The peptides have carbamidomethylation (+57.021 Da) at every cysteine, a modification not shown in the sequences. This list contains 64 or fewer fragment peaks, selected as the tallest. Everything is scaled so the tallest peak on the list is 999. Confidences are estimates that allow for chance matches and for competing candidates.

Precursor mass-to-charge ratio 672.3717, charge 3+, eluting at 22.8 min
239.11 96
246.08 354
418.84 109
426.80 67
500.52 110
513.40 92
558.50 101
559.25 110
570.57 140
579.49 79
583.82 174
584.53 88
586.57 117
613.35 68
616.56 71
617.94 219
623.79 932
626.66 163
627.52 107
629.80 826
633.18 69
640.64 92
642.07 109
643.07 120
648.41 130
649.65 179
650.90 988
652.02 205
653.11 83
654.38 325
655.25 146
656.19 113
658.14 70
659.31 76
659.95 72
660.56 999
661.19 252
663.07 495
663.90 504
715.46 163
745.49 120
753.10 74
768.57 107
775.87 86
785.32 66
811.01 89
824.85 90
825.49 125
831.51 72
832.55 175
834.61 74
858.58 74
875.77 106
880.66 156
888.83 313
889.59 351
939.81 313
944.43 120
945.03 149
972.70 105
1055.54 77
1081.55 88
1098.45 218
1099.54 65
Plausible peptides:
1) HTLGTPLEGHNLETVIRK (0.90)
Modified residues: none
Theoretical neutral mass: 2014.0960 Da
Share of listed intensity explained: 22%
Backbone bonds with an ion: 10 of 17
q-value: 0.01
Source protein: Superoxide dismutase, putative (Tb06.4F7.290, Q586A1)
Residues: 95-112
Protein's organism: Trypanosoma brucei
Assignments:
239.11 96 b2
246.08 354 none
418.84 109 none
426.80 67 none
500.52 110 none
513.40 92 b10-H2O²⁺
558.50 101 none
559.25 110 none
570.57 140 none
579.49 79 b11²⁺
583.82 174 y10²⁺
584.53 88 none
586.57 117 none
613.35 68 none
616.56 71 y5
617.94 219 none
623.79 932 b17³⁺
626.66 163 none
627.52 107 none
629.80 826 none
633.18 69 none
640.64 92 none
642.07 109 none
643.07 120 none
648.41 130 y11²⁺
649.65 179 none
650.90 988 none
652.02 205 none
653.11 83 none
654.38 325 none
655.25 146 none
656.19 113 none
658.14 70 none
659.31 76 none
659.95 72 none
660.56 999 none
661.19 252 none
663.07 495 none
663.90 504 none
715.46 163 none
745.49 120 y6
753.10 74 none
768.57 107 none
775.87 86 none
785.32 66 none
811.01 89 none
824.85 90 none
825.49 125 none
831.51 72 b8-H2O
832.55 175 y15²⁺
834.61 74 none
858.58 74 y7
875.77 106 none
880.66 156 none
888.83 313 y16²⁺
889.59 351 none
939.81 313 y17²⁺
944.43 120 none
945.03 149 none
972.70 105 y8
1055.54 77 none
1081.55 88 none
1098.45 218 none
1099.54 65 none

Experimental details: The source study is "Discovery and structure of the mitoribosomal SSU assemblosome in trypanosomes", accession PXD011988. organism=Trypanosoma brucei brucei TREU927. Experimental condition: strain: TREU927; material: affinity-purified mitoribosomal small subunit assembly intermediate. Digestion protease: trypsin. The peptides were measured on LTQ Orbitrap Elite. MS2 resolution: low (0.5 m/z tolerance).